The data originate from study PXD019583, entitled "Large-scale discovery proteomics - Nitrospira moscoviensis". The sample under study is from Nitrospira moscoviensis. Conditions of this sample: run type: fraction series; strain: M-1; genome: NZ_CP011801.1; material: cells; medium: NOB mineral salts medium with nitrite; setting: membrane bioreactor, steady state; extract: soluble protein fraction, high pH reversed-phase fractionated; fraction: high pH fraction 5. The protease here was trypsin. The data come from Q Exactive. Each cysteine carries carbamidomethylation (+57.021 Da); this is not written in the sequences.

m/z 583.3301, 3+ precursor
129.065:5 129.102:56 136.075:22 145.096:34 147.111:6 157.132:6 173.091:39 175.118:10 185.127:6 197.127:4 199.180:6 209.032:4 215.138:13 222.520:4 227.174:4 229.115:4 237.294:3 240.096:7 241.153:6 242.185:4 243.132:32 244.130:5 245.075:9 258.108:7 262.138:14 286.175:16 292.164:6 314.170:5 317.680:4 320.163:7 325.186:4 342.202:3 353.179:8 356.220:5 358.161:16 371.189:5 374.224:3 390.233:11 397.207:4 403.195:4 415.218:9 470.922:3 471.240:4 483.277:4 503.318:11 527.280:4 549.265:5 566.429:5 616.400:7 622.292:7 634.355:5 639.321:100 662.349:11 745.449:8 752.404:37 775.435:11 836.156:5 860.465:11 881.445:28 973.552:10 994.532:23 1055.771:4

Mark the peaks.
y1+ +K at 147.111, y2+ +D at 262.138, y3+ +K at 390.233, y4+ +L at 503.318, y5+ +L at 616.400, y6+ +E at 745.449, y7+ +D at 860.465, y8+ +L at 973.552, b2+ +YK at 292.164, b4+ +EQ at 549.265, b5+ +L at 662.349, b6+ +I at 775.435, y1-H2O+ at 129.102, y2-H2O+ at 244.130, b3-H2O+ at 403.195, a5+ at 634.355, imm(Y) at 136.075

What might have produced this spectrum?
YKEQLILDELLKDK - almost certain, 99%

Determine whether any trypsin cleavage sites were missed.
Yes: after K2 and K12 (2 in all).

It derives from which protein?
peptidylprolyl isomerase (NITMOv2_4628, A0A0K2GJH1), residues 105 to 118.

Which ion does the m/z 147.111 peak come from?
The peak at m/z 147.111 belongs to y1+, i.e. the last residue (K), charge 1+.